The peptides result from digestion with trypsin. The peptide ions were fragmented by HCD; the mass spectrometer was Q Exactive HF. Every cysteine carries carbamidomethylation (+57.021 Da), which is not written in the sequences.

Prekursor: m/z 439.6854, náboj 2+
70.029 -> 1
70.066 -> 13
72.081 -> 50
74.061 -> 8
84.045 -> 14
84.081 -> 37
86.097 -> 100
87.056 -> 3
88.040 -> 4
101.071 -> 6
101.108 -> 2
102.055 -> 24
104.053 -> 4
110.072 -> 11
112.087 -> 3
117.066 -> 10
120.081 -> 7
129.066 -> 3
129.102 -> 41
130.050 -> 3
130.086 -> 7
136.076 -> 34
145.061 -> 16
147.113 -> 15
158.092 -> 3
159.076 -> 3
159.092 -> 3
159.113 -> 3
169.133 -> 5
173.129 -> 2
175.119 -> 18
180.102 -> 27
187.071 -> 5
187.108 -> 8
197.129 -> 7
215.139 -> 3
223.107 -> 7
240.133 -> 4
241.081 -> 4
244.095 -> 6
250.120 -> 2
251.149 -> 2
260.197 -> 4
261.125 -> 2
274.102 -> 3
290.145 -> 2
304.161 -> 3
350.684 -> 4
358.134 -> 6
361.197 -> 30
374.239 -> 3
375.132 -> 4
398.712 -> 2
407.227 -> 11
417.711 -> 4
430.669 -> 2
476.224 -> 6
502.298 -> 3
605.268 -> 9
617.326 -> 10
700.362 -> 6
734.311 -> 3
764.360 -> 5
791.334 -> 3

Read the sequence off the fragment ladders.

Precursor (2+) at m/z 439.6854: neutral mass 877.356 Da.

Reading the y ions from the C-terminus, with water plus a proton (19.018) as the start:
y1 175.119: +156.101 = R
y2 361.197: +186.078 = W
y3 476.224: +115.027 = D
y4 605.268: +129.044 = E
y5 734.311: +129.043 = E
y6 791.334: +57.023 = G
Final y -> MH+: 87.03 = S

b series, N-terminal residue first, counted from a proton (1.007):
b2 145.061: +144.054 = a gap that fits G + S (order open)
b3 274.102: +129.041 = E

The peptide matched here is SGEEDWR; its mass is calculated as 877.357 Da.

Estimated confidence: very strong, 99%
Fragment assignments:
361.197 → y2
102.055 → imm E
175.119 → y1
145.061 → b2
84.045 → imm E-18
117.066 → a2
605.268 → y4
476.224 → y3
88.040 → imm D
274.102 → b3
734.311 → y5
791.334 → y6
159.092 → imm W
158.092 → y1-17
112.087 → imm R-17